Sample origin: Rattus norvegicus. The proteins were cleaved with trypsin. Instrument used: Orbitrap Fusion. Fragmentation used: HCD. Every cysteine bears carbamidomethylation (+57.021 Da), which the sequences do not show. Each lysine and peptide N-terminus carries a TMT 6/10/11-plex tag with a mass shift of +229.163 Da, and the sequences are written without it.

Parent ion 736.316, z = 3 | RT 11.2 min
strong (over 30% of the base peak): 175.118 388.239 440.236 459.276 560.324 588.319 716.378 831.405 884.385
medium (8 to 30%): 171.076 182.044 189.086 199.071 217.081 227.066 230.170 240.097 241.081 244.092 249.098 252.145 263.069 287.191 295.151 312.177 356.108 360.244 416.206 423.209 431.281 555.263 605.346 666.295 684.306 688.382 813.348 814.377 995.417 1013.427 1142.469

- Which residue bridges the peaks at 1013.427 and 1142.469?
  Measured gap 129.042 versus residue mass 129.043: a match to glutamate (E).

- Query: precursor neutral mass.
  2205.926 Da. Working: subtract the proton mass 1.00728 from the m/z, then multiply by 3.

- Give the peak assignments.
  175.118 → y(1) +R
312.177 → y(2) +H
440.236 → y(3) +Q
555.263 → y(4) +D
684.306 → y(5) +E
813.348 → y(6) +E
884.385 → y(7) +A
1013.427 → y(8) +E
1142.469 → y(9) +E
287.191 → b(1) +G
388.239 → b(2) +T
459.276 → b(3) +A
588.319 → b(4) +E
716.378 → b(5) +Q
831.405 → b(6) +D
295.151 → y(2)-NH3
423.209 → y(3)-NH3
666.295 → y(5)-H2O
995.417 → y(8)-H2O
814.377 → b(6)-NH3
360.244 → a(2)
431.281 → a(3)
560.324 → a(4)
688.382 → a(5)
189.086 → int(SE-CO)
199.071 → int(SE-H2O)
217.081 → int(SE)
244.092 → int(QD)
263.069 → int(DM[Oxidation])
230.170 → whole tag

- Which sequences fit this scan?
  1. GTAEQDM[Oxidation]SEEAEEDQHR (confidence 99%)

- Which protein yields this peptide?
  Erythrocyte membrane protein band 4.1-like 2 (Epb41l2, A0A0G2K162), residues 875 to 891.

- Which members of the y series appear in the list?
  y1, y2, y3, y4, y5, y6, y7, y8 and y9.

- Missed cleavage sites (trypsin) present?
  There are none.

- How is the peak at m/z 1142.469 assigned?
  m/z: 1142.469 | Ion: y(9) | Description: the last 9 residues (EEAEEDQHR), charge 1+